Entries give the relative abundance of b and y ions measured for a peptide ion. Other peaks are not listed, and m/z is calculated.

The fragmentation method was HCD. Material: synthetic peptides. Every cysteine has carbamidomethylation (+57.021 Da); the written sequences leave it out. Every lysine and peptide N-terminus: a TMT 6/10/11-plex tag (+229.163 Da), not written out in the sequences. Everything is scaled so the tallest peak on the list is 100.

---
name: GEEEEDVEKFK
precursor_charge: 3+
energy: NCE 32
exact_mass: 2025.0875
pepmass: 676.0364
peak_mz: [287.1917, 376.2757, 416.2343, 440.8047, 505.3260, 523.3442, 545.2769, 554.8602, 612.3737, 674.3195, 676.8950, 741.4162, 752.3826, 803.3621, 805.9375, 825.9168, 870.4588, 880.6021, 918.3890, 1017.4574, 1108.7130, 1146.5000]
RelativeIntensity: [3, 11, 7, 26, 9, 11, 8, 100, 11, 8, 8, 10, 16, 7, 11, 12, 4, 4, 51, 4, 1, 9]
ion: ["b1+", "y1+", "b2+", "y3++", "y4++", "y2+", "b3+", "y5++", "y6++", "b4+", "y7++", "y8++", "b9++", "b5+", "y9++", "b10++", "y10++", "y3+", "b6+", "b7+", "y5+", "b8+"]

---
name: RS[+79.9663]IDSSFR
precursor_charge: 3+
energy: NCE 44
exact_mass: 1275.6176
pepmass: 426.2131
peak_mz: [175.1190, 193.6393, 322.1874, 386.2713, 391.1940, 409.2194, 496.2514, 611.2784, 724.3624]
RelativeIntensity: [100, 55, 19, 7, 6, 23, 58, 24, 5]
ion: ["y1+", "b1++", "y2+", "b1+", "b4++", "y3+", "y4+", "y5+", "y6+"]

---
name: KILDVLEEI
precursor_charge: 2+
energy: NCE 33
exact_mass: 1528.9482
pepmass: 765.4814
peak_mz: [132.1019, 261.1445, 390.1871, 464.8152, 503.2711, 514.3494, 570.8915, 587.4281, 635.4128, 699.9341, 813.5963, 928.6232, 1027.6915, 1140.7756, 1269.8182]
RelativeIntensity: [6, 3, 2, 89, 1, 47, 62, 4, 100, 85, 3, 12, 10, 10, 6]
ion: ["y1+", "y2+", "y3+", "b4++", "y4+", "b5++", "b6++", "b1+", "b7++", "b8++", "b3+", "b4+", "b5+", "b6+", "b7+"]

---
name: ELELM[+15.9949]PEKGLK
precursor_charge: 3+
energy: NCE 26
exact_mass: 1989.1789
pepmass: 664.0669
peak_mz: [359.2128, 376.2757, 452.3232, 472.2969, 489.3598, 546.3813, 565.3709, 601.3395, 638.8886, 695.4306, 714.4235, 722.9097, 751.4205, 759.9519, 807.9625, 816.4940, 861.4589, 903.6392, 1087.5543, 1129.7345]
RelativeIntensity: [26, 21, 63, 16, 5, 26, 100, 32, 16, 42, 26, 42, 11, 16, 26, 32, 37, 5, 11, 11]
ion: ["b1+", "y1+", "y4++", "b2+", "y2+", "y3+", "y6++", "b3+", "y7++", "y8++", "b4+", "b8++", "b9++", "y9++", "b10++", "y10++", "b5+", "y4+", "b7+", "y6+"]

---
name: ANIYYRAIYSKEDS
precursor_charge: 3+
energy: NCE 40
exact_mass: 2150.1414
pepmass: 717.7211
peak_mz: [106.0499, 301.2073, 415.2502, 505.7847, 528.3343, 541.3032, 597.8453, 649.3511, 679.3770, 691.3976, 707.3773, 794.4093, 812.4144, 854.4610, 868.9565, 925.9779, 957.4727, 1010.5621, 1070.5568, 1141.5939, 1194.6832, 1444.7786]
RelativeIntensity: [3, 41, 78, 32, 100, 10, 7, 6, 9, 88, 19, 40, 9, 25, 6, 6, 39, 5, 14, 20, 5, 4]
ion: ["y1+", "b1+", "b2+", "b6++", "b3+", "b7++", "b8++", "y9++", "b9++", "b4+", "y4+", "y5+", "y11++", "b5+", "y12++", "y13++", "y6+", "b6+", "y7+", "y8+", "b8+", "b10+"]

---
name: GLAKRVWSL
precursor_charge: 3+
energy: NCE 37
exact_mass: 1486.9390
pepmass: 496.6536
peak_mz: [132.1019, 219.1339, 287.1917, 400.2757, 405.2133, 414.7890, 471.3128, 492.8396, 509.3240, 542.3738, 544.8425, 601.3846, 660.3828]
RelativeIntensity: [63, 94, 34, 83, 14, 100, 31, 17, 6, 17, 20, 31, 11]
ion: ["y1+", "y2+", "b1+", "b2+", "y3+", "b4++", "b3+", "b5++", "y6++", "b6++", "y7++", "y8++", "y5+"]

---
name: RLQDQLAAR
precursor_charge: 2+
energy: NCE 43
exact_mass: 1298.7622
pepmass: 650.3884
peak_mz: [175.1190, 246.1561, 317.1932, 371.7241, 386.2713, 430.2773, 435.7534, 492.2954, 499.3554, 527.8140, 558.3358, 563.3325, 627.4139, 673.3628, 742.4409, 801.4213, 870.4995, 914.5054, 983.5836, 1054.6206]
RelativeIntensity: [100, 9, 8, 72, 20, 7, 47, 26, 6, 24, 79, 10, 8, 9, 55, 7, 15, 21, 4, 7]
ion: ["y1+", "y2+", "y3+", "b4++", "b1+", "y4+", "b5++", "b6++", "b2+", "b7++", "y5+", "b8++", "b3+", "y6+", "b4+", "y7+", "b5+", "y8+", "b6+", "b7+"]